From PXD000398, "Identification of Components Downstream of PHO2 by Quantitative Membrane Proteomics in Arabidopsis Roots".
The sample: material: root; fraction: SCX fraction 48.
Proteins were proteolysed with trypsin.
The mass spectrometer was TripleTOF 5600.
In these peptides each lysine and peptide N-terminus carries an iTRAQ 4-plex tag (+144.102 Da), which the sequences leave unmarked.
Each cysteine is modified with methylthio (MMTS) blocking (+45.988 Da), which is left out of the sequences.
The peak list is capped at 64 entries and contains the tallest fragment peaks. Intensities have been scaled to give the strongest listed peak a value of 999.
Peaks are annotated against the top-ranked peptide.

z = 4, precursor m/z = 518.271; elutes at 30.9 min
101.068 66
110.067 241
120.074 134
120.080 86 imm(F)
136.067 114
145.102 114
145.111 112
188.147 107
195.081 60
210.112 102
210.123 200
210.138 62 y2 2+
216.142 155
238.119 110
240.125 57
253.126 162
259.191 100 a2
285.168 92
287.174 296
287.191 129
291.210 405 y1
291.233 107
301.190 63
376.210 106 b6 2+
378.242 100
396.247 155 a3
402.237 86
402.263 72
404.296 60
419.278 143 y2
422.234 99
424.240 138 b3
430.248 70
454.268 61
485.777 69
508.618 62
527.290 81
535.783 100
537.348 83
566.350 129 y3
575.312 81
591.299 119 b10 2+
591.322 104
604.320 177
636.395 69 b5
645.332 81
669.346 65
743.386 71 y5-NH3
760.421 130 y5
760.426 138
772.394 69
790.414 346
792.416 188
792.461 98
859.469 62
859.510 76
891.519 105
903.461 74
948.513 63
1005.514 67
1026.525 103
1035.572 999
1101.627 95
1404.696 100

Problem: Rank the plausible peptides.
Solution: AAHLVDSTNQEGHFQK
Est. probability: 99%
Next best: none

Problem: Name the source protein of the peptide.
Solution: ATPase 9, plasma membrane-type (AHA9, Q42556), residues 228 to 243 (other genes whose proteins hold it: 3).